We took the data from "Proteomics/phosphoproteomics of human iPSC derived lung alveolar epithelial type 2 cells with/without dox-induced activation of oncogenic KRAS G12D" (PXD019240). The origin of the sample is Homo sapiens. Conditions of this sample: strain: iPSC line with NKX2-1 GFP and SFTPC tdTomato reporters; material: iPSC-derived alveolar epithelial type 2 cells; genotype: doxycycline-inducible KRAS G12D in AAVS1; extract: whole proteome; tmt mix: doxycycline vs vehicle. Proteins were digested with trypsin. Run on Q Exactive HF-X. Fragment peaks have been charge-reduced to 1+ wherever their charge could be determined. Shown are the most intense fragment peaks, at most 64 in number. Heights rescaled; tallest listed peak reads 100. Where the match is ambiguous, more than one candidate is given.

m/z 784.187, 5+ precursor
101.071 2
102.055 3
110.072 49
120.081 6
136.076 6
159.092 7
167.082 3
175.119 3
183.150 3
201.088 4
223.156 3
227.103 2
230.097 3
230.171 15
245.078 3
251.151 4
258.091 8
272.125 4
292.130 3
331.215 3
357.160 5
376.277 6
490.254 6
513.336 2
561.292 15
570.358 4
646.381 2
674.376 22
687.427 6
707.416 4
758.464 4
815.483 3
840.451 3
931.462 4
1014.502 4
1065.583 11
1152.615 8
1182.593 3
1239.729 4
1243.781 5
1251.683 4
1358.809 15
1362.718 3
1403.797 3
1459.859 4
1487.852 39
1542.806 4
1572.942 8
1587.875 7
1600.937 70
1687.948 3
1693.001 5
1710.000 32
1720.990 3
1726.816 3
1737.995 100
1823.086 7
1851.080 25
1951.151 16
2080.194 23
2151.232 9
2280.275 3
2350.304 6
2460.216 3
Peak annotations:
376.277,y1 +K(+229.16)
513.336,y2 +H
570.358,y3 +G
707.416,y4 +H
1065.583,y7 +PFN
1152.615,y8 +S
1251.683,y9 +V
1542.806,y11 +YQ
490.254,b2 +(+229.16)-ME
561.292,b3 +A
674.376,b4 +I
931.462,b6 +PC(+57.02)
1362.718,y10-NH3
646.381,a4
272.125,VGD internal
357.160,PC(+57.02)V internal
101.071,Imm-Q
102.055,Imm-E
110.072,Imm-H
120.081,Imm-F
136.076,Imm-Y
159.092,Imm-W
230.171,whole tag
Sequences that fit:
* (+229.16)-MEAIPC(+57.02)VVGDEEVWTSDVQYQVSPFNHGHK(+229.16) (0.90)
Molecular formula: C168[13C]8H264N42[15N]2O53S2; Explained intensity: 29%; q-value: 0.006; Species: Homo sapiens; Neutral mass: 3915.899 Da